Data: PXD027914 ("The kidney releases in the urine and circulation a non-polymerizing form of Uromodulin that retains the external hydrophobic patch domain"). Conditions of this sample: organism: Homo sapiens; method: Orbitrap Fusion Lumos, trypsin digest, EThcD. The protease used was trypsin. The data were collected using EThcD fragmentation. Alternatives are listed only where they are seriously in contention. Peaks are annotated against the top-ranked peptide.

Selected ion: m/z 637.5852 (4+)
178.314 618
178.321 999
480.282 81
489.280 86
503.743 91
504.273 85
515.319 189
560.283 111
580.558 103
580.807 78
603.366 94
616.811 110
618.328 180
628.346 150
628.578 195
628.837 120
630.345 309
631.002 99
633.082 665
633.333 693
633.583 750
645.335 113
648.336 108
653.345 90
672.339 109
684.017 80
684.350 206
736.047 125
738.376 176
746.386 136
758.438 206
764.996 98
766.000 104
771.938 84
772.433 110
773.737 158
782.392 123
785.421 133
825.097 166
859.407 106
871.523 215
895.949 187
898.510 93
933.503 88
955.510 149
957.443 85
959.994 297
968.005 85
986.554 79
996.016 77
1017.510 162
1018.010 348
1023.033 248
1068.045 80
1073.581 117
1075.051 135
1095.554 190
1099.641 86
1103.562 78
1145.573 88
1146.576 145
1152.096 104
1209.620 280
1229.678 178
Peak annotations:
m/z 746.386: y(6)
m/z 653.345: y(11)++
m/z 968.005: y(16)++
m/z 684.017: y(17)+++ +D
m/z 1075.051: y(18)++ +V
m/z 1103.562: y(19)++ +G
m/z 736.047: y(19)+++
m/z 773.737: y(20)+++ +L
m/z 580.558: y(20)++++
m/z 504.273: z(4)
m/z 859.407: z(7) +EPE
m/z 503.743: z(8)++ +F
m/z 560.283: z(9)++ +L
m/z 645.335: z(11)++ +AV
m/z 738.376: z(12)++ +W
m/z 895.949: z(15)++ +IDS
m/z 959.994: z(16)++ +K
m/z 1017.510: z(17)++ +D
m/z 1095.554: z(19)++ +GV
m/z 1152.096: z(20)++ +L
m/z 515.319: c(5)
m/z 630.345: c(6) +D
m/z 758.438: c(7) +K
m/z 871.523: c(8) +I
m/z 986.554: c(9) +D
m/z 1073.581: c(10) +S
m/z 1023.033: c(18)++
m/z 1145.573: c(20)++ +NM
m/z 480.282: b(5)-H2O
m/z 648.336: b(12)-H2O++
m/z 633.082: precursor-H2O++++
m/z 633.333: precursor-NH3++++
m/z 580.807: y(20)++++ isotope
m/z 633.583: precursor-NH3++++ isotope
m/z 1018.010: z(17)++ isotope
Interpretation: EVLGVDKIDSWAVLFEPENMKK
Estimated probability: 99%
Molecular formula: C116H183N27O35S | Precursor mass error: +1.0 ppm | Matched intensity: 57% | Residues the ladder does not order: E1-V2, A12-V13, P17-E18, N19-M20